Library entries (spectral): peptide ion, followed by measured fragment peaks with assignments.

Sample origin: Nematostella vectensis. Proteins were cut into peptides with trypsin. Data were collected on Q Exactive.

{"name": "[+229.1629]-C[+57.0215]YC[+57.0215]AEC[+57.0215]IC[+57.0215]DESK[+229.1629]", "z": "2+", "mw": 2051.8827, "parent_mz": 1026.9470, "mz": [100.103, 140.047, 158.135, 164.046, 168.065, 175.118, 176.159, 182.057, 188.159, 230.169, 289.094, 307.104, 325.115, 362.204, 369.209, 376.274, 390.199, 456.219, 463.306, 473.245, 525.267, 553.262, 574.338, 592.348, 685.297, 707.373, 713.291, 714.386, 756.331, 784.323, 831.436, 867.404, 877.461, 877.795, 878.130, 898.414, 900.472, 913.370, 934.832, 935.167, 967.173, 967.508, 972.838, 973.173, 973.508, 980.492, 981.938, 1045.407, 1073.403, 1140.521, 1186.484, 1340.603, 1461.542, 1462.541, 1496.740, 1501.635, 1591.589, 1664.693, 1800.939, 1824.724, 1878.742, 1895.759, 1896.754, 2035.872], "intensity": [48, 271, 64, 46, 59, 143, 351, 40, 129, 1000, 61, 94, 67, 225, 46, 162, 461, 103, 218, 146, 83, 141, 54, 320, 100, 84, 168, 219, 41, 81, 72, 144, 77, 193, 234, 82, 56, 172, 116, 89, 47, 59, 52, 219, 135, 56, 97, 50, 105, 91, 62, 59, 75, 214, 73, 69, 62, 88, 152, 82, 57, 153, 471, 141], "label": ["", "", "", "", "", "", "", "", "", "cleaved tag", "", "", "", "a1", "", "y1", "b1", "", "y2", "", "a2", "b2", "y3-H2O", "y3", "a3", "y4", "b3", "", "a4", "b4", "", "y5", "", "", "", "", "", "b5", "", "", "", "", "", "", "", "y6", "", "a6", "b6", "y7", "b7", "y9", "b9", "", "", "", "", "", "", "", "", "", "", ""]}
Conf.: 99%

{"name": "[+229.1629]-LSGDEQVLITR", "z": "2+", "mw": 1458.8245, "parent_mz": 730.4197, "mz": [101.071, 102.054, 110.071, 112.087, 115.086, 116.070, 120.081, 136.075, 140.047, 144.076, 157.108, 158.092, 158.135, 175.118, 176.159, 188.159, 199.179, 230.169, 248.180, 259.139, 276.100, 276.165, 315.258, 343.253, 345.196, 359.213, 366.191, 372.222, 374.705, 376.274, 389.249, 430.220, 430.284, 472.296, 479.755, 485.308, 502.332, 547.254, 585.380, 590.333, 601.401, 602.333, 616.257, 647.345, 698.380, 703.382, 708.406, 719.359, 831.439, 858.500, 859.432, 913.606, 930.508, 958.500, 973.524, 1030.551, 1071.584, 1117.580, 1184.667, 1230.666, 1284.678, 1301.701, 1302.698, 1441.817], "intensity": [38, 50, 119, 64, 25, 36, 99, 43, 80, 38, 27, 89, 25, 488, 118, 94, 24, 692, 24, 122, 28, 81, 158, 251, 27, 43, 116, 43, 26, 53, 60, 62, 92, 22, 86, 25, 57, 60, 27, 28, 23, 286, 27, 24, 24, 34, 57, 25, 34, 405, 428, 34, 39, 317, 32, 115, 207, 372, 62, 150, 140, 283, 1000, 118], "label": ["imm Q", "imm E", "", "imm R-NH3", "", "", "", "", "", "", "y1-H2O", "y1-NH3", "", "y1", "", "", "", "cleaved tag", "", "y2-NH3", "", "y2", "a1", "b1", "", "", "", "y3-NH3", "", "", "y3", "", "b2", "", "", "y4-NH3", "y4", "", "", "", "y5", "b4", "", "", "", "", "", "", "a6", "y7", "b6", "", "a7", "b7", "y8", "y9", "b8", "y10", "b9", "", "", "", "", ""]}
Conf.: 99%

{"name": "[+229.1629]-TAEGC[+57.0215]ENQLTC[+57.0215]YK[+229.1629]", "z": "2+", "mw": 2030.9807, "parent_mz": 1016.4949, "mz": [101.071, 115.086, 138.054, 140.046, 143.081, 150.054, 155.081, 164.046, 168.065, 171.076, 175.118, 176.160, 182.057, 186.075, 188.159, 204.086, 226.118, 230.169, 248.180, 266.078, 284.088, 289.094, 303.222, 307.104, 325.114, 331.216, 351.198, 355.193, 369.208, 376.274, 402.217, 402.253, 504.332, 531.296, 539.336, 554.276, 570.297, 572.285, 588.320, 677.323, 699.367, 716.329, 748.347, 787.384, 800.413, 860.953, 877.387, 913.502, 991.430, 1096.513, 1119.489, 1155.606, 1232.567, 1245.644, 1273.639, 1442.776, 1501.693, 1524.763, 1681.871, 1873.854, 1949.969, 1953.028, 1967.020, 2013.975], "intensity": [79, 146, 161, 963, 95, 126, 75, 174, 231, 100, 137, 242, 137, 73, 94, 120, 145, 1000, 65, 245, 149, 114, 71, 315, 250, 145, 110, 111, 144, 298, 203, 125, 57, 178, 128, 108, 63, 255, 66, 69, 140, 61, 62, 465, 221, 65, 95, 81, 87, 216, 156, 84, 112, 65, 89, 59, 81, 60, 71, 298, 63, 67, 103, 163], "label": ["imm Q", "", "", "", "", "", "", "", "", "", "", "", "", "", "", "", "", "cleaved tag", "", "", "", "", "a1", "", "", "b1", "", "", "", "y1", "", "b2", "", "b3", "y2", "", "", "", "b4", "", "y3", "", "b5", "", "y4", "", "b6", "y5", "b7", "", "b8", "y7", "b9", "", "", "", "y10", "", "", "", "", "", "", ""]}
Conf.: 99%

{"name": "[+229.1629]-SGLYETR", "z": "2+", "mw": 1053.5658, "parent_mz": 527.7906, "mz": [100.051, 102.055, 110.071, 112.087, 113.071, 115.086, 116.070, 132.069, 136.075, 144.076, 157.108, 158.092, 175.118, 176.159, 185.092, 188.159, 213.086, 215.113, 230.169, 232.140, 241.129, 258.155, 259.139, 265.117, 276.166, 289.206, 293.112, 317.201, 327.165, 370.171, 374.222, 388.182, 405.208, 459.311, 465.247, 487.306, 496.769, 505.775, 512.783, 533.233, 551.244, 568.271, 622.374, 650.368, 681.354, 735.421, 738.376, 751.416, 779.411, 782.408, 797.419, 825.407, 836.426, 852.466, 853.411, 861.406, 862.456, 878.434, 879.420, 880.454, 896.444, 897.441, 925.439, 1036.559], "intensity": [29, 102, 14, 97, 23, 62, 78, 13, 250, 72, 19, 204, 509, 59, 14, 61, 18, 22, 274, 64, 38, 24, 171, 13, 1000, 49, 44, 78, 12, 32, 118, 16, 22, 138, 15, 467, 16, 67, 22, 13, 29, 35, 128, 427, 19, 12, 86, 177, 494, 12, 12, 122, 13, 28, 16, 18, 16, 12, 93, 29, 255, 655, 16, 78], "label": ["", "imm E", "", "imm R-NH3", "", "", "", "", "imm Y", "", "y1-H2O", "y1-NH3", "y1", "", "", "", "", "", "cleaved tag", "", "", "y2-H2O", "y2-NH3", "int. YE-CO", "y2", "a1", "int. YE", "b1", "", "", "b2", "y3-NH3", "y3", "a3", "", "b3", "", "", "", "", "y4-NH3", "y4", "a4", "b4", "y5", "", "y6", "a5", "b5", "", "", "", "", "a6", "", "", "", "", "", "b6", "", "", "", ""]}
Conf.: 99%

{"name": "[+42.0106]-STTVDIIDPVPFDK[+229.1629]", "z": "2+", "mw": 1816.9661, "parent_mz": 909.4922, "mz": [102.055, 110.071, 116.071, 120.081, 123.117, 136.076, 157.097, 167.081, 169.133, 173.128, 175.118, 176.159, 183.149, 185.092, 191.081, 195.076, 197.128, 201.123, 203.102, 211.143, 213.086, 217.133, 229.117, 230.170, 254.076, 268.128, 270.108, 278.113, 283.139, 286.140, 288.118, 296.123, 304.149, 312.155, 314.134, 316.150, 332.145, 360.155, 368.215, 375.273, 376.275, 377.182, 381.176, 395.192, 413.203, 417.197, 431.213, 491.302, 492.209, 492.264, 510.219, 528.229, 546.239, 578.296, 638.369, 659.324, 717.411, 734.422, 735.422, 834.491, 931.543, 1046.569, 1159.658, 1272.728], "intensity": [20, 23, 26, 40, 17, 43, 37, 62, 53, 32, 35, 22, 23, 38, 20, 59, 40, 72, 36, 18, 97, 18, 37, 246, 31, 36, 31, 50, 61, 27, 22, 312, 20, 23, 564, 163, 229, 29, 56, 18, 483, 26, 18, 30, 385, 144, 167, 99, 24, 57, 208, 98, 154, 41, 38, 34, 27, 38, 1000, 61, 558, 176, 86, 18], "label": ["a1", "", "", "imm F", "", "", "", "", "int. PV-CO", "int. TV-CO", "", "", "", "", "", "", "int. PV", "int. TV", "a2", "", "b2-H2O", "", "int. DI", "cleaved tag", "", "", "", "", "", "", "", "", "a3", "int. DPV", "b3-H2O", "int. TVD", "b3", "int. PFD", "", "", "y1", "", "", "", "b4-H2O", "int. TTVD", "b4", "y2", "", "", "", "b5-H2O", "b5", "", "y3", "b6", "y4-H2O", "", "y4", "y5", "y6", "y7", "y8", "y9"]}
Conf.: 99%

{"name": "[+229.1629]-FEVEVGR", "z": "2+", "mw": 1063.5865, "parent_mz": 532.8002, "mz": [100.050, 100.103, 102.055, 110.071, 112.087, 113.071, 115.086, 116.070, 120.080, 156.076, 157.108, 158.092, 158.135, 172.107, 175.118, 176.159, 183.112, 188.159, 190.118, 192.114, 197.102, 201.122, 211.106, 215.113, 220.109, 229.117, 230.169, 232.139, 277.117, 314.181, 331.207, 348.153, 349.151, 349.242, 358.159, 377.237, 420.224, 448.219, 460.249, 478.284, 506.279, 511.786, 523.793, 549.266, 559.317, 577.261, 577.352, 605.347, 670.348, 676.327, 688.359, 706.394, 734.388, 787.446, 805.462, 833.456, 835.427, 871.425, 889.437, 890.487, 906.463, 907.460, 908.486, 935.458], "intensity": [85, 15, 97, 44, 157, 21, 58, 98, 41, 13, 29, 255, 21, 69, 518, 72, 22, 83, 13, 21, 22, 20, 22, 202, 25, 48, 406, 69, 21, 94, 425, 18, 44, 86, 31, 119, 14, 23, 46, 65, 361, 20, 46, 14, 193, 21, 51, 308, 22, 23, 133, 123, 776, 30, 36, 134, 157, 17, 154, 78, 358, 1000, 67, 20], "label": ["", "", "imm E", "", "imm R-NH3", "", "", "", "imm F", "", "y1-H2O", "y1-NH3", "", "", "y1", "", "", "", "", "", "", "int. EV-CO", "int. EV-H2O", "y2-NH3", "", "int. EV", "cleaved tag", "y2", "", "y3-NH3", "y3", "", "", "a1", "int. EVE", "b1", "", "", "y4", "a2", "b2", "", "p-H2O(2+)", "", "y5", "", "a3", "b3", "y6-H2O", "", "y6", "a4", "b4", "", "a5", "b5", "", "", "", "", "", "", "", ""]}
Conf.: 99%